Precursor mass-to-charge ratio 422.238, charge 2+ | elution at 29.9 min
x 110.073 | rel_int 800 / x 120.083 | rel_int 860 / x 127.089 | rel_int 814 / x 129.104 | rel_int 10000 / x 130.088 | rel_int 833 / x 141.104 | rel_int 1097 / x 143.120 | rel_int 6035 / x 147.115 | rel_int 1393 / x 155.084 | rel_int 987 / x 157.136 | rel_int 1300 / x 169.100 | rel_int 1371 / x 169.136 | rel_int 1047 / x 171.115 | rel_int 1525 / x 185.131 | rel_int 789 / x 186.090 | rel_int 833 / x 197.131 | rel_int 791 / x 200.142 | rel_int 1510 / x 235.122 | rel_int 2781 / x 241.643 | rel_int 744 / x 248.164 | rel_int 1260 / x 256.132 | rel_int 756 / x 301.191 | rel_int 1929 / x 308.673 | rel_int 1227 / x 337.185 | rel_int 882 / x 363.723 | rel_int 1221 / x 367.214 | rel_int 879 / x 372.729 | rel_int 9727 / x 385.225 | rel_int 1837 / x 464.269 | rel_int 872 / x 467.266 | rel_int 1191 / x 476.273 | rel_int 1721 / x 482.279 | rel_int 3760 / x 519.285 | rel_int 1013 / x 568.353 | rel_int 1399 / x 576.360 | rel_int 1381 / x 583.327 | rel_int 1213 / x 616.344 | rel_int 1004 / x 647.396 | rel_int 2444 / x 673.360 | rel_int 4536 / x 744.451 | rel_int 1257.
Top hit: GIGPGTVDK (99%)
Elemental formula: C36H62N10O13; Share of listed intensity explained: 40%; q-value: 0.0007; Precursor neutral mass: 842.461 Da; Stretches of unproven order: G1-I2, G5-D8
Fragment annotation:
129.104  y1-H2O
130.088  y1-NH3
143.120  a2
147.115  y1
171.115  b2
200.142  a3
256.132  int. PGT
308.673  y6(2+)
337.185  y7(2+)
519.285  y5
616.344  y6
673.360  y7
Likely also present: VPAFKPGK, charge 2, m/z 422.26; its peaks: b2 197.131, y3 301.191, y5 576.360, y6 647.396, y7 744.451

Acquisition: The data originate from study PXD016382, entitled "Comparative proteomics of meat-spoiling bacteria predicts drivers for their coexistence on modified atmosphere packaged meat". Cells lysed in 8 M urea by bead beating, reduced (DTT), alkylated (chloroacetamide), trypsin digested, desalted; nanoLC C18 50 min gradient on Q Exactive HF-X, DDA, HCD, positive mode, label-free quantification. Sample conditions: material: bacterial cells; medium: meat simulation medium; time: exponential growth phase. The proteins were cleaved with trypsin. Fragmentation by HCD; spectra measured on Q Exactive HF-X.